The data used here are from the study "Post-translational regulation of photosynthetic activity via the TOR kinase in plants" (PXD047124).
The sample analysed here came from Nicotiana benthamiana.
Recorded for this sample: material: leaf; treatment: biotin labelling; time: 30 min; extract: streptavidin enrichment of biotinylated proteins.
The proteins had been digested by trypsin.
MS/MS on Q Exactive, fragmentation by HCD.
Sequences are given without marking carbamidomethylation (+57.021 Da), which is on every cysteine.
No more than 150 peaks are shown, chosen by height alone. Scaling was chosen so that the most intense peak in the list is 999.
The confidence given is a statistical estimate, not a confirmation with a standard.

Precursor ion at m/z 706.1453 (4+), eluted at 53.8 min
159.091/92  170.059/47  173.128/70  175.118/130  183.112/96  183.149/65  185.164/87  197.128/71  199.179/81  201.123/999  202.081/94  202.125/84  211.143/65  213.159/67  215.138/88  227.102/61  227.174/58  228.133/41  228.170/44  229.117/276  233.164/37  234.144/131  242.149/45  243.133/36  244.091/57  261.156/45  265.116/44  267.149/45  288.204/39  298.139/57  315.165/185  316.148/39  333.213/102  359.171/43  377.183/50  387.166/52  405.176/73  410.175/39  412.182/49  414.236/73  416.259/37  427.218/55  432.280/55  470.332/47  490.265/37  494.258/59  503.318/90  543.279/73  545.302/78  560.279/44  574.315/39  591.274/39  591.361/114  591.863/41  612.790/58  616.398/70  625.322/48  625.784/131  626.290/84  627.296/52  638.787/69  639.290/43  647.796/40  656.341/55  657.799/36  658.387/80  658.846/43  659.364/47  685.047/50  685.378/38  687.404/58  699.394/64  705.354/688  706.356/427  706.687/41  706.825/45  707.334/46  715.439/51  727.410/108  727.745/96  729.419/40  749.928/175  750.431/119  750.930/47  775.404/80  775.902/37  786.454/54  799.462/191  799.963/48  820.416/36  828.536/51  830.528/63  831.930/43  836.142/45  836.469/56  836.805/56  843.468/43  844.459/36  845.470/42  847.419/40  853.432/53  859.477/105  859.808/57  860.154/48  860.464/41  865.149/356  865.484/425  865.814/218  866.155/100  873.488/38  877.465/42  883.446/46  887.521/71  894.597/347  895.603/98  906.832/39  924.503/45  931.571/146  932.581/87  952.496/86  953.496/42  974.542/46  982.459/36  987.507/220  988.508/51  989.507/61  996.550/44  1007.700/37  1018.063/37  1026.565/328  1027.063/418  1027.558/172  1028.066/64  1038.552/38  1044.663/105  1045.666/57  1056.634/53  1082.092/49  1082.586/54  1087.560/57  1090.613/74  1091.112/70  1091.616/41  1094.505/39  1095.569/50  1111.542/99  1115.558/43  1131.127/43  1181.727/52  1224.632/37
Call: DLSNLVKPEDIVTSEHLTTLLAVVSK (firm)
PTMs: none | Matched intensity: 56% | Bond coverage: 19 of 25 | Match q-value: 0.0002 | Residues the ladder does not order: D1-L2, N4-L5, P8-E9, S14-E15, T19-L20, S25-K26
Ion assignments:
* 185.16 = internal LV-CO
* 197.13 = internal LT-H2O
* 199.18 = internal LL-CO
* 201.12 = a(2)
* 202.08 = internal SN
* 202.13 = a(2) iso1
* 213.16 = internal LV
* 215.14 = internal LT
* 227.10 = internal PE
* 227.17 = internal LL
* 228.13 = internal NL
* 228.17 = internal VK
* 229.12 = b(2)
* 234.14 = y(2)
* 298.14 = b(3)-H2O
* 315.17 = internal LSN
* 316.15 = b(3)
* 333.21 = y(3)
* 412.18 = b(4)-H2O
* 414.24 = internal SNLV
* 432.28 = y(4)
* 490.27 = b(9)-NH3^2+
* 503.32 = y(5)
* 543.28 = b(5)
* 591.36 = y(11)^2+
* 591.86 = y(11)^2+ iso1
* 616.40 = y(6)
* 625.32 = b(6)-NH3
* 699.39 = y(13)^2+
* 727.41 = y(20)^3+
* 727.75 = y(20)^3+ iso1
* 749.93 = y(14)^2+
* 750.43 = y(14)^2+ iso1
* 750.93 = y(14)^2+ iso2
* 799.46 = y(15)^2+
* 799.96 = y(15)^2+ iso1
* 830.53 = y(8)
* 836.14 = y(23)^3+
* 836.47 = y(23)^3+ iso1
* 836.81 = y(23)^3+ iso2
* 865.15 = y(24)^3+
* 865.48 = y(24)^3+ iso1
* 865.81 = y(24)^3+ iso2
* 866.16 = y(24)^3+ iso3
* 931.57 = y(9)
* 932.58 = y(9) iso1
* 987.51 = b(18)-H2O^2+
* 996.55 = b(9)
* 1018.06 = y(19)-NH3^2+
* 1026.57 = y(19)^2+
* 1027.06 = y(19)^2+ iso1
* 1027.56 = y(19)^2+ iso2
* 1028.07 = y(19)^2+ iso3
* 1044.66 = y(10)
* 1045.67 = y(10) iso1
* 1082.09 = y(20)-NH3^2+
* 1082.59 = y(20)-NH3^2+ iso1
* 1090.61 = y(20)^2+
* 1091.11 = y(20)^2+ iso1
* 1091.62 = y(20)^2+ iso2
* 1111.54 = b(10)
* 1131.13 = y(21)-H2O^2+
* 1181.73 = y(11)
* 1224.63 = b(11)